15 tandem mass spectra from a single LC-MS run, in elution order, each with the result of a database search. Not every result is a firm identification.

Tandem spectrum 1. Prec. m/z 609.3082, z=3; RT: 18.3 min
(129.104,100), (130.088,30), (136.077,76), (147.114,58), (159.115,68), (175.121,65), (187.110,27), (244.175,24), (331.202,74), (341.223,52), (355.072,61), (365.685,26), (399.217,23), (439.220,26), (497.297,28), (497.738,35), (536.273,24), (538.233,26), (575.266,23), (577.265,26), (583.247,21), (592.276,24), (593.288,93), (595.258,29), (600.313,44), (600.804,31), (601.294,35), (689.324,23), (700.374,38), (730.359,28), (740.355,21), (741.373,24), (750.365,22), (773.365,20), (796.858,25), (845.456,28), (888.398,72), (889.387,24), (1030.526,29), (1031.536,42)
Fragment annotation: 147.114: y1, 341.223: y3, 700.374: y8, 600.313: b5, 592.276: b10^2, 129.104: y1-H2O, 130.088: y1-NH3, 136.077: Y immonium
Rank 1: ITC[Carbamidomethyl]KPEYAYGSAGSPPK
Assignment confidence: 0.75
Lower-ranked matches: anything else (confidence 0.25)

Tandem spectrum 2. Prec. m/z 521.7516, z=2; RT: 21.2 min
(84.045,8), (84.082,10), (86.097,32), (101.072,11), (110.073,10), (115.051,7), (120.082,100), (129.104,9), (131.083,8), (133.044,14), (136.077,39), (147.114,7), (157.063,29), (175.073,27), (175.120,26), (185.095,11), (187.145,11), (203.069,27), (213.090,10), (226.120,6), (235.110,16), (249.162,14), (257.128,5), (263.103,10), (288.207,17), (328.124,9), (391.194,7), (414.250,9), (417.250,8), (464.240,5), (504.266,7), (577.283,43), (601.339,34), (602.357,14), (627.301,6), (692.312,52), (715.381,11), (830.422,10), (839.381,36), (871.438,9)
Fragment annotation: 175.120: y1, 391.194: y3, 601.339: y5, 715.381: y6, 830.422: y7, 464.240: y8^2, 213.090: b2, 328.124: b3, 185.095: a2, 86.097: L/I immonium
Rank 1: DPDNPLTDR
Assignment confidence: 0.99

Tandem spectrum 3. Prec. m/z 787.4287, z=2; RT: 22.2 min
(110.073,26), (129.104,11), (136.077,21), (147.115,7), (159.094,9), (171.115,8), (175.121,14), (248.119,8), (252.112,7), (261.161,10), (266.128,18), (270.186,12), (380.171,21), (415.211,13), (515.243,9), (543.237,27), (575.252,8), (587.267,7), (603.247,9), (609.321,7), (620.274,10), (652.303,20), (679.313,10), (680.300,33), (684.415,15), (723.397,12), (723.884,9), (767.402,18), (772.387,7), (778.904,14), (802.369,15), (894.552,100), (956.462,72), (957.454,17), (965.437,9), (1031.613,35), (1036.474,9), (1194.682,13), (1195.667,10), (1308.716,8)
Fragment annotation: 175.121: y1, 684.415: y6, 894.552: y8, 1031.613: y9, 1194.682: y10, 1308.716: y11, 723.397: y12^2, 266.128: b3, 380.171: b4, 543.237: b5, 680.300: b6, 248.119: b3-H2O, 515.243: a5, 652.303: a6, 778.904: parent-NH3^2, 171.115: int(VA), 252.112: int(HN), 110.073: H immonium, 136.077: Y immonium
Rank 1: GAHNYHPLPVALER
Assignment confidence: 0.99

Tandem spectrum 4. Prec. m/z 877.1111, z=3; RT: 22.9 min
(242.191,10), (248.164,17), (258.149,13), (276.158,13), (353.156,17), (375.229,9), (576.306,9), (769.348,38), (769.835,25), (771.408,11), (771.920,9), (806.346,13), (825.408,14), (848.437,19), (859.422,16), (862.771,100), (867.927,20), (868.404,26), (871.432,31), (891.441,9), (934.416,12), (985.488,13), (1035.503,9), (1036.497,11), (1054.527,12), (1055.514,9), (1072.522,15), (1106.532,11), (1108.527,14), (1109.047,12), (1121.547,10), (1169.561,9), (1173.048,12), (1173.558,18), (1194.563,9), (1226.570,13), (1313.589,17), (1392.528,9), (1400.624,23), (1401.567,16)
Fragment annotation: 276.158: y2, 375.229: y3, 985.488: y8, 1072.522: y9, 848.437: y14^2, 1194.563: y19^2, 242.191: b2, 934.416: b7, 891.441: b14^2, 258.149: y2-H2O, 1121.547: y18-NH3^2, 1054.527: b17-H2O^2, 871.432: parent-NH3^3
Rank 1: LKEC[Carbamidomethyl]C[Carbamidomethyl]DKPLLEK[Carbamyl]SHC[Carbamidomethyl]IAEVEK
Assignment confidence: 0.35
Lower-ranked matches: anything else (confidence 0.65)

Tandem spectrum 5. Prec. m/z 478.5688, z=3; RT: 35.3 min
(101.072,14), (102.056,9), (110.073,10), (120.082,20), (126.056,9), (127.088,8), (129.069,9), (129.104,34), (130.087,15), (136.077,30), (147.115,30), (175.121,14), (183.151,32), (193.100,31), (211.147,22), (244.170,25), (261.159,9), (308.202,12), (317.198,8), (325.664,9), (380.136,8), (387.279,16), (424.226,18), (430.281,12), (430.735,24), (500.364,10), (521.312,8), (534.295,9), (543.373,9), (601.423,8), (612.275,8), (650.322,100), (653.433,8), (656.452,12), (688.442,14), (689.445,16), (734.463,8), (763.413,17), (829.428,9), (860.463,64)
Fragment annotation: 147.115: y1, 521.312: y4, 261.159: y4^2, 129.104: y1-H2O, 130.087: y1-NH3, 380.136: b3-H2O, 102.056: a1, 110.073: H immonium, 120.082: F immonium
Rank 1: EMHLEDSANFIK
Assignment confidence: 0.55
Lower-ranked matches: anything else (confidence 0.45)

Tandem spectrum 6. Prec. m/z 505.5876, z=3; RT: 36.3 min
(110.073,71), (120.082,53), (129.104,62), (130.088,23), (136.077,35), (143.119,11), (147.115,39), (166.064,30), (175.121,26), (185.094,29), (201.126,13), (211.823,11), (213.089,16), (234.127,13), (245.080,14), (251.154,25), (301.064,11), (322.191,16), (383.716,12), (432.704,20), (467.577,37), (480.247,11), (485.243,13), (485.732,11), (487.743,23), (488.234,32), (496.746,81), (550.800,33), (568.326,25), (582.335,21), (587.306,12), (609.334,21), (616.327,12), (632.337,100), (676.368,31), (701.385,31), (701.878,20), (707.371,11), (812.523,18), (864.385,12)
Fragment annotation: 147.115: y1, 480.247: y4, 676.368: y6, 587.306: y11^2, 213.089: b2, 129.104: y1-H2O, 130.088: y1-NH3, 185.094: a2, 110.073: H immonium, 120.082: F immonium
Rank 1: DPEGFVGHPVN[Deamidated]AFK
Assignment confidence: 0.80
Lower-ranked matches: anything else (confidence 0.20)

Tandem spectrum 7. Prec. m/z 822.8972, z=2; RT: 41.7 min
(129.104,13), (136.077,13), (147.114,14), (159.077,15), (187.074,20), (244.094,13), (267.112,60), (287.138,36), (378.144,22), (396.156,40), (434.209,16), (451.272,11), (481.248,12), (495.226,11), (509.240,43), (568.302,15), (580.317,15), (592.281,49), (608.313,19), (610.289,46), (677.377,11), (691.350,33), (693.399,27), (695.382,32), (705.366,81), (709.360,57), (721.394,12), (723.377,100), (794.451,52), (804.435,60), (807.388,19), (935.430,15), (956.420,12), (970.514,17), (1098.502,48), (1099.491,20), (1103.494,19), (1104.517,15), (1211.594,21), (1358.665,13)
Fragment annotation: 147.114: y1, 935.430: y8, 1098.502: y9, 1211.594: y10, 1358.665: y11, 159.077: b2, 287.138: b3, 434.209: b4, 129.104: y1-H2O, 136.077: Y immonium
Rank 1: TGQFLYQDSNWASK
Assignment confidence: 0.90

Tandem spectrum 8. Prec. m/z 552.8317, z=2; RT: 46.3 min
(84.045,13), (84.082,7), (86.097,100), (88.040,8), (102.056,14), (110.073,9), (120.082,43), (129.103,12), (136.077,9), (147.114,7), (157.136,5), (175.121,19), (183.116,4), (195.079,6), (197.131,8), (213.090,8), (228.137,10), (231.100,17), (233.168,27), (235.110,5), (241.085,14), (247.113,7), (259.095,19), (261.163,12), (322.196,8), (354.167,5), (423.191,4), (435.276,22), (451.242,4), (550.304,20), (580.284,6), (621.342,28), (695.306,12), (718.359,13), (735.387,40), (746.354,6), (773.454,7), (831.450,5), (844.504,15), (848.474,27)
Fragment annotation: 147.114: y1, 773.454: y9, 844.504: y10, 261.163: b2, 129.103: y1-H2O, 233.168: a2, 84.082: K-NH3 immonium, 86.097: L/I immonium, 120.082: F immonium
Rank 1: FLAGGVAAAISK
Assignment confidence: 0.25
Lower-ranked matches: anything else (confidence 0.75)

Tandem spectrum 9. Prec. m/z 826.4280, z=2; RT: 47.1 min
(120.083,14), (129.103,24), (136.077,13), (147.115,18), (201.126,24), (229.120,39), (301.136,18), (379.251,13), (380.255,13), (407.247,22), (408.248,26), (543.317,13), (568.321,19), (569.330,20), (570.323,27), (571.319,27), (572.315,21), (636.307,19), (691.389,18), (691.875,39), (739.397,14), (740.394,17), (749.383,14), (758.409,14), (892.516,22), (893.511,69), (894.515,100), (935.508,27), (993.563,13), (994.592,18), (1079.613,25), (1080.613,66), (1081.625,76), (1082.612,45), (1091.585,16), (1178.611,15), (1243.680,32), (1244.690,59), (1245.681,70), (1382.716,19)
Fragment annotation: 147.115: y1, 636.307: y5, 749.383: y6, 935.508: y8, 1091.585: y10, 1178.611: y11, 229.120: b2, 129.103: y1-H2O, 201.126: a2
Rank 1: VEASSSGVSVLSLC[Carbamidomethyl]EK
Assignment confidence: 0.90

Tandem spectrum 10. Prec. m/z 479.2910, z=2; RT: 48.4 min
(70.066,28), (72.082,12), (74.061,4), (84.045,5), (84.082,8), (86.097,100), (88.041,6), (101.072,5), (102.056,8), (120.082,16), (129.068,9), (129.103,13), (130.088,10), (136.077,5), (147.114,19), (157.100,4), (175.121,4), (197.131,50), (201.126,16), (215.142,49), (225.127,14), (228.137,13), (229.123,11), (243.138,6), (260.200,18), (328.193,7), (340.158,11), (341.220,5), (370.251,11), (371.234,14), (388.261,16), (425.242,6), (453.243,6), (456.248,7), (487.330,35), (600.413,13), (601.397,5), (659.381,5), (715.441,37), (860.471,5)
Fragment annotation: 147.114: y1, 260.200: y2, 388.261: y3, 487.330: y4, 600.413: y5, 715.441: y6, 243.138: b2, 129.103: y1-H2O, 130.088: y1-NH3, 370.251: y3-H2O, 371.234: y3-NH3, 225.127: b2-H2O, 340.158: b3-H2O, 453.243: b4-H2O, 102.056: a1, 215.142: a2, 201.126: int(ID-CO), 228.137: int(VQ), 229.123: int(ID), 341.220: int(LVQ), 456.248: int(DLVQ), 72.082: V immonium, 84.045: E-H2O immonium, 84.082: K-NH3 immonium, 86.097: L/I immonium, 88.041: D immonium, 101.072: Q immonium
Rank 1: EIDLVQIK
Assignment confidence: 0.99

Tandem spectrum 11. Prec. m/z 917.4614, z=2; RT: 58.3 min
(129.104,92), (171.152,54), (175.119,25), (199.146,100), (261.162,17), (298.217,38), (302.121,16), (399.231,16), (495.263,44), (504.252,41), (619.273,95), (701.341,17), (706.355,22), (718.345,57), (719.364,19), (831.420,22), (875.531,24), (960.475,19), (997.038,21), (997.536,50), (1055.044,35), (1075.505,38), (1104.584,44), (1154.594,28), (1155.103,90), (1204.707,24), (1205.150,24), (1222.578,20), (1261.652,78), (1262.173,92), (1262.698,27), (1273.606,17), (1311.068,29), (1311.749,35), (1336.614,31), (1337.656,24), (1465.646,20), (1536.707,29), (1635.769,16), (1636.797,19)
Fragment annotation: 261.162: y2, 504.252: y4, 619.273: y5, 718.345: y6, 831.420: y7, 960.475: y8, 1075.505: y9, 1222.578: y10, 1336.614: y11, 1465.646: y12, 1536.707: y13, 1635.769: y14, 199.146: b2, 298.217: b3, 129.104: y1-H2O, 171.152: a2, 399.231: int(VVAE)
Rank 1: VVVAENFDEIVN[Deamidated]NENK
Assignment confidence: 0.95

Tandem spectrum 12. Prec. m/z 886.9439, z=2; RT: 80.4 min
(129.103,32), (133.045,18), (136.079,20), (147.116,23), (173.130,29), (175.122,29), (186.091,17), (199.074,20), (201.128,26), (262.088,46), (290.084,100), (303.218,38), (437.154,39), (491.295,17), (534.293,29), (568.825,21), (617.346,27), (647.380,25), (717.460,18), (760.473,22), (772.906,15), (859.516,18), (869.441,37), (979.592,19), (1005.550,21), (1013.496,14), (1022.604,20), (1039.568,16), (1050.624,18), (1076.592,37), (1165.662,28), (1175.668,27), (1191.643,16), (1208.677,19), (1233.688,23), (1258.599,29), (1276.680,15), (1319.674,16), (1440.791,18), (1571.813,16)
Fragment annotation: 147.116: y1, 534.293: y4, 647.380: y5, 760.473: y6, 1022.604: y8, 1208.677: y10, 290.084: b2, 437.154: b3, 129.103: y1-H2O, 1076.592: y9-NH3, 1191.643: y10-NH3, 133.045: a1, 262.088: a2, 173.130: int(LS-CO), 201.128: int(LS), 136.079: Y immonium
Rank 1: C[Carbamidomethyl]EFQDAYVLLSEK[Carbamyl]K
Assignment confidence: 0.85
Lower-ranked matches: anything else (confidence 0.15)

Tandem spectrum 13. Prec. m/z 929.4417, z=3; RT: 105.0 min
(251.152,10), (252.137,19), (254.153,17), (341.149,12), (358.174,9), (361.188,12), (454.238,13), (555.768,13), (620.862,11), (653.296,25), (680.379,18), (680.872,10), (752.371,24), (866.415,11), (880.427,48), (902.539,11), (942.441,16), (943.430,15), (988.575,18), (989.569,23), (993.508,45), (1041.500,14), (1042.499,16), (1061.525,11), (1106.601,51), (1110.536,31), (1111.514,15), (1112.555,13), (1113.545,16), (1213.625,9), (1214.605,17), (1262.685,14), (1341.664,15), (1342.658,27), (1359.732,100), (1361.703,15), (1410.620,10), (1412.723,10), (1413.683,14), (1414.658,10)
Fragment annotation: 866.415: y7, 1110.536: y9, 555.768: y9^2, 1061.525: b10
Rank 1: ASVFHATAFELDTDGNPFDQDIYGR
Assignment confidence: 0.30
Lower-ranked matches: anything else (confidence 0.70)

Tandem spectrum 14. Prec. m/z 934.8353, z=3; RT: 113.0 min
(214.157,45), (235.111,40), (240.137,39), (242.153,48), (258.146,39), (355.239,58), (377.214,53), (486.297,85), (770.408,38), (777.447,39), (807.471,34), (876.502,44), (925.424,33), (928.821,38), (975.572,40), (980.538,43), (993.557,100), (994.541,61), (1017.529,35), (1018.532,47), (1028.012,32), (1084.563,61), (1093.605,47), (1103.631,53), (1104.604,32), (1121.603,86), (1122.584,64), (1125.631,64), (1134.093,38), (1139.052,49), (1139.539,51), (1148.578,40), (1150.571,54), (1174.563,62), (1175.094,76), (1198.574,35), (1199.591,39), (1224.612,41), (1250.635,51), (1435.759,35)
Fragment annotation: no ion series assigned
Rank 1: none found

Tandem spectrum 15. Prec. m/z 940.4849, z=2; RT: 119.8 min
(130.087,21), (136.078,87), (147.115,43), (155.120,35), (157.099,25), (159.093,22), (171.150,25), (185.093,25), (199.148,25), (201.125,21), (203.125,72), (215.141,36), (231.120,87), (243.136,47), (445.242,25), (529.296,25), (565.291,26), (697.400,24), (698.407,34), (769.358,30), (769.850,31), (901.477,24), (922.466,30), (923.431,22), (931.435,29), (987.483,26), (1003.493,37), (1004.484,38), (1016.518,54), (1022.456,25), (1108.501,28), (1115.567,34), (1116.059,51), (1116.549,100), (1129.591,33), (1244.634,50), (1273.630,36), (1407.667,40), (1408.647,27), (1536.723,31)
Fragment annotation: 147.115: y1, 1016.518: y9, 1129.591: y10, 1244.634: y11, 1536.723: y13, 231.120: b2, 1108.501: b9, 130.087: y1-NH3, 203.125: a2, 136.078: Y immonium
Rank 1: VMLEYDIDEAQALLEK
Assignment confidence: 0.80
Lower-ranked matches: anything else (confidence 0.20)

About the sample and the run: Organism(s): Homo sapiens. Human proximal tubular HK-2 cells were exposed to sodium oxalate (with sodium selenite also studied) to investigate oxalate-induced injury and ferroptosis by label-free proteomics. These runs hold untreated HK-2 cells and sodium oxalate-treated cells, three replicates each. Experimental condition: strain: HK-2; material: cells; treatment: sodium oxalate. Protein digestion was performed with trypsin. The measurements used Q Exactive as the mass spectrometer and HCD for fragmentation.